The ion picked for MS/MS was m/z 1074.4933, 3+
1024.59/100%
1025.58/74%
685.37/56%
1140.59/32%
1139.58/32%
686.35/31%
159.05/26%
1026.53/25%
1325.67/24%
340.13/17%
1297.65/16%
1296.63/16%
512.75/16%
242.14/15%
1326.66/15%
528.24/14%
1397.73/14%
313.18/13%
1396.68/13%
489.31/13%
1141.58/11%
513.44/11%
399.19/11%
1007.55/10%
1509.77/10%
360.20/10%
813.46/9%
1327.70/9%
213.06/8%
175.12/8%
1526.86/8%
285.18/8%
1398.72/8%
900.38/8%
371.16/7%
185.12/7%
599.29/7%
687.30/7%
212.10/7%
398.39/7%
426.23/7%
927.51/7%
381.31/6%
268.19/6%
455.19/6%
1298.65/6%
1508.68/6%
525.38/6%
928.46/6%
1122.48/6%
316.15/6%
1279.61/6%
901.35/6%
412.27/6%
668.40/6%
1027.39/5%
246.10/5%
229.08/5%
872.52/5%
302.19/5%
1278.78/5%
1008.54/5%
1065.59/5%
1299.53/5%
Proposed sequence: ALGALVDNCAPGLCPDWEAWDPNQPVENAR
Match probability: 99%
Other contenders: none
PTMs: none
Chemical formula: C140H209N39O45S2
Share of listed intensity explained: 53%
Backbone bonds with an ion: 16 of 29
Protein's organism: Homo sapiens
Precursor neutral mass: 3220.458 Da
Stretches of unproven order: A1-L2, D7-E18, P25-V26
Identified fragments: imm W 159.05, y1 175.12, b2 185.12, y2-NH3 229.08, b3 242.14, y2 246.10, a4 285.18, b4 313.18, y3 360.20, b5 426.23, y4 489.31, y9^2 512.75, b6 525.38, y6-NH3 668.40, y6 685.37, y6 isotope 686.35, y7 813.46, y8 927.51, b11-H2O or y9-NH3 1007.55, y9 1024.59, b12-NH3 1065.59, y10-NH3 1122.48, y10 1139.58, y11 1325.67, y11 isotope 1326.66, y12 1396.68, y13-NH3 1508.68

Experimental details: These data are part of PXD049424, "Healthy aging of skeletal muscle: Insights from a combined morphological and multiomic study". Origin (species): Homo sapiens. Sample details: material: skeletal muscle biopsy; clinical group: healthy (no neuromuscular disorder); extract: whole tissue protein lysate, tryptic digest. enzyme=trypsin. Which instrument and fragmentation? Orbitrap Fusion Lumos and HCD. Low-resolution MS/MS; allow 0.5 m/z on fragment masses.